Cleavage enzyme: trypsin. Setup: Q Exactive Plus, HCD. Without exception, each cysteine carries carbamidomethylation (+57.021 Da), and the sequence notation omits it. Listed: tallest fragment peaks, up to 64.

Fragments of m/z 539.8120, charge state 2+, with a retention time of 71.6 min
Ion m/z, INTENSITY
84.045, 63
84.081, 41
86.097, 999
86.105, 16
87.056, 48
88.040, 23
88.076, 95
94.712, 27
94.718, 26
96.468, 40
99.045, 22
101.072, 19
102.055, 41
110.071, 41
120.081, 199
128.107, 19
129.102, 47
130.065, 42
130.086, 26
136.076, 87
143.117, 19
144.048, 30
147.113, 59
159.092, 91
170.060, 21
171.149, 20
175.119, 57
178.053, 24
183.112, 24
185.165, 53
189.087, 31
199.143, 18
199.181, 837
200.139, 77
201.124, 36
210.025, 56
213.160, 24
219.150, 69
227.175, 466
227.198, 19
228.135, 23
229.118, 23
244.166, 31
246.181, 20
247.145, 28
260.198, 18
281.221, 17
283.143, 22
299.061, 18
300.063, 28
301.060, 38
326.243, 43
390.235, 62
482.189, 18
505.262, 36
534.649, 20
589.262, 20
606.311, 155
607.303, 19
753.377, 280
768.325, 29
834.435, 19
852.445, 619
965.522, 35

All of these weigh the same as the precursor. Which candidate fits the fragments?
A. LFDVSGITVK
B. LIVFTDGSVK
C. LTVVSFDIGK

B
Counting the matched b and y ions gives 3 for A, 10 for B and 2 for C.

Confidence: 0.99
Identified fragments: 84.081 -> Imm-K-NH3, 86.097 -> Imm-L/I, 88.040 -> Imm-D, 120.081 -> Imm-F, 129.102 -> y1-H2O, 130.086 -> y1-NH3, 147.113 -> y1, 185.165 -> int. IV-CO, 199.181 -> a2, 213.160 -> int. IV, 219.150 -> int. VF-CO, 227.175 -> b2, 246.181 -> y2, 247.145 -> int. VF, 326.243 -> b3, 390.235 -> y4, 505.262 -> y5, 606.311 -> y6, 753.377 -> y7, 834.435 -> y8-H2O, 852.445 -> y8, 965.522 -> y9